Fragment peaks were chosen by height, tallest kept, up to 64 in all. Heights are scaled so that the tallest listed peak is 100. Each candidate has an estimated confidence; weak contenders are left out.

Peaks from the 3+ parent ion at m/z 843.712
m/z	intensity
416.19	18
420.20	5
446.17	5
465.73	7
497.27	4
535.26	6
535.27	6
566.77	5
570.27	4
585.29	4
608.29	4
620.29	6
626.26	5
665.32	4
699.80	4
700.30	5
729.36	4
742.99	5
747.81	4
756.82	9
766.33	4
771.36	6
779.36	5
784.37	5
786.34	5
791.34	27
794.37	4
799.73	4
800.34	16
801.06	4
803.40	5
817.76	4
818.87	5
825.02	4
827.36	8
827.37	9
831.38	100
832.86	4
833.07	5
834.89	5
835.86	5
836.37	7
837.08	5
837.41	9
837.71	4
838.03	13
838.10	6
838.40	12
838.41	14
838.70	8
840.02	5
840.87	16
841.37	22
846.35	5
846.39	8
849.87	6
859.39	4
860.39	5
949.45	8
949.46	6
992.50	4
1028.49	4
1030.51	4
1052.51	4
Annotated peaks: 420.20 (y3), 620.29 (y5), 831.38 (y7), 416.19 (y7 2+), 465.73 (y8 2+), 836.37 (y14 2+), 786.34 (y20 3+), 626.26 (b11 2+), 699.80 (b12 2+), 756.82 (b13 2+), 800.34 (b14 2+), 849.87 (b15 2+), 827.36 (y14-H2O 2+), 747.81 (b13-H2O 2+), 791.34 (b14-H2O 2+), 840.87 (b15-H2O 2+), 841.37 (b15-NH3 2+), 837.71 (precursor-H2O 3+), 838.03 (precursor-NH3 3+), 446.17 (internal AENM), 700.30 (b12 2+ iso1)
Candidates, best first:
1. ATAYHNLSDYDFNSVPNAENMR - 90%
Modifications: none
Chemical formula: C108H157N31O38S
Monoisotopic mass: 2528.1027 Da
Precursor neutral mass: 2528.114 Da

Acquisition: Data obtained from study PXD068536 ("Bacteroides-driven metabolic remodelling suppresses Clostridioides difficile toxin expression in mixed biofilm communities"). The origin of the sample is Phocaeicola dorei CL02T00C15. Experimental condition: strain: CL02T00C15; medium: SAB+ broth. Peptides were generated by digestion with trypsin. Instrument | timsTOF Pro.